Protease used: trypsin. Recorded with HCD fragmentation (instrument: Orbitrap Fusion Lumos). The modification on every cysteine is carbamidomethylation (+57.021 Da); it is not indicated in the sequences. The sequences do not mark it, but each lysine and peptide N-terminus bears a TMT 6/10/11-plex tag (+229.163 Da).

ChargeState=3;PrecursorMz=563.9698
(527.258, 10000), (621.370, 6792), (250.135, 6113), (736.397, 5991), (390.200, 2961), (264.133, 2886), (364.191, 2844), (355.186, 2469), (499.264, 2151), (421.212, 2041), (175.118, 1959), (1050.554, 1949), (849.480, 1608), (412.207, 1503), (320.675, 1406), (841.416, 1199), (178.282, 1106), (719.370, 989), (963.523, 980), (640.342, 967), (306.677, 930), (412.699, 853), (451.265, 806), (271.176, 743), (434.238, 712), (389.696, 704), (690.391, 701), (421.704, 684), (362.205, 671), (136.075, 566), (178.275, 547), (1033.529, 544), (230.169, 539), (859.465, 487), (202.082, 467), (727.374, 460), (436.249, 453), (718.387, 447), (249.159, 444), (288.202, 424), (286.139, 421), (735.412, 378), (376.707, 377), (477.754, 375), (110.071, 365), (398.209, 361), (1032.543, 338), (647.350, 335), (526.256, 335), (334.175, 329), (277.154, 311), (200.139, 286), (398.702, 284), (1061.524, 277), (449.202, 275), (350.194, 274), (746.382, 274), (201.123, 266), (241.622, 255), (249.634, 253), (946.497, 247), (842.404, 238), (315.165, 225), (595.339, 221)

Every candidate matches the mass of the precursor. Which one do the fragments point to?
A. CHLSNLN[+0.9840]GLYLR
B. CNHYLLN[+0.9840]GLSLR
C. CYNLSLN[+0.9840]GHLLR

Candidate A: CHLSNLN[+0.9840]GLYLR.

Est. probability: 99%
What each peak is: 175.118 -> y1+, 288.202 -> y2+, 451.265 -> y3+, 621.370 -> y5+, 736.397 -> y6+, 849.480 -> y7+, 963.523 -> y8+, 1050.554 -> y9+, 390.200 -> b1+, 527.258 -> b2+, 264.133 -> b2++, 640.342 -> b3+, 320.675 -> b3++, 727.374 -> b4+, 364.191 -> b4++, 841.416 -> b5+, 421.212 -> b5++, 477.754 -> b6++, 271.176 -> y2-NH3+, 434.238 -> y3-NH3+, 719.370 -> y6-NH3+, 946.497 -> y8-NH3+, 1032.543 -> y9-H2O+, 1033.529 -> y9-NH3+, 355.186 -> b4-H2O++, 412.207 -> b5-H2O++, 412.699 -> b5-NH3++, 362.205 -> a1+, 499.264 -> a2+, 201.123 -> LS internal, 202.082 -> SN internal, 249.159 -> LY-CO internal, 277.154 -> LY internal, 286.139 -> LN[+0.9840]G internal, 315.165 -> LSN internal, 334.175 -> GLY internal, 449.202 -> N[+0.9840]GLY internal, 110.071 -> immonium H, 136.075 -> immonium Y, 230.169 -> whole tag